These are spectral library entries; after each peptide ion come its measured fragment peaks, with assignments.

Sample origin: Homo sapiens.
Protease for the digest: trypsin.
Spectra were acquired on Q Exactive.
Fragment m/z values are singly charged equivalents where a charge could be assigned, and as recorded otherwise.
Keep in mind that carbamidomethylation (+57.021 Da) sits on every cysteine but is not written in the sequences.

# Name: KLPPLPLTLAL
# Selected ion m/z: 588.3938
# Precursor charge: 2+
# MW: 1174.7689
"101.071","14.3"
"102.055","9.5"
"104.052","4.6"
"110.071","23.5"
"116.070","6.1"
"120.080","62.1"
"129.101","100.0"
"130.064","6.8"
"130.086","10.9"
"132.101","68.2" (y1)
"133.060","18.2"
"133.085","8.8"
"136.074","31.3"
"139.293","6.0"
"141.101","7.4"
"143.117","9.0"
"144.080","13.8"
"147.111","24.8"
"156.076","7.3"
"157.132","19.0"
"159.077","6.9"
"159.090","17.9"
"160.399","6.1"
"160.410","5.4"
"169.096","7.3"
"171.111","8.3"
"171.148","10.8"
"173.091","9.8"
"173.127","17.1"
"175.117","35.1"
"183.111","8.1"
"183.147","17.1"
"185.056","5.8"
"185.127","25.4" (y2-H2O)
"185.163","13.2"
"187.143","71.5"
"197.127","11.4"
"198.147","14.4"
"199.179","12.6"
"200.139","5.7"
"201.122","20.7"
"203.138","63.3" (y2)
"211.143","20.6"
"213.158","15.7"
"215.137","50.7"
"217.135","5.7"
"219.148","9.3"
"223.270","10.5"
"226.118","8.0"
"240.135","5.9"
"242.185","16.0" (b2)
"242.588","7.5"
"243.132","6.6"
"263.138","8.9"
"269.472","6.3"
"284.232","4.9"
"294.180","5.7"
"305.089","4.8"
"326.170","6.5"
"357.728","6.0"
"369.928","6.0"
"375.233","8.9"
"390.215","5.5"
"397.204","14.6"
"398.931","9.2"
"431.478","9.7"
"468.179","7.5"
"478.312","9.7" (b9-H2O^2)
"479.786","7.9"
"496.310","9.6" (internal PLTLA)
"515.280","16.3"
"518.329","8.6" (internal PPLPL)
"522.841","6.7" (b10^2)
"549.373","45.1" (b5)
"579.274","24.0"
"579.805","6.2"
"601.369","16.8"
"619.375","9.9" (internal PPLPLT)
"627.398","7.1" (y6)
"650.314","9.3"
"663.108","6.6"
"699.400","6.6"
"759.512","7.4" (b7)
"803.488","9.1"
"842.540","88.0" (b8-H2O)
"851.434","11.2"
"860.557","90.7" (b8)
"916.521","11.2"
"934.597","37.8" (y9)
"935.439","8.5"
"956.623","7.7" (b9-NH3)
"961.499","19.8"
"962.488","11.6"
"964.507","10.4"
"973.640","30.9" (b9)
"974.630","17.0"
"1044.664","18.2" (b10)
"1135.587","16.2"
"1173.605","57.1"
END
Match confidence: 0.99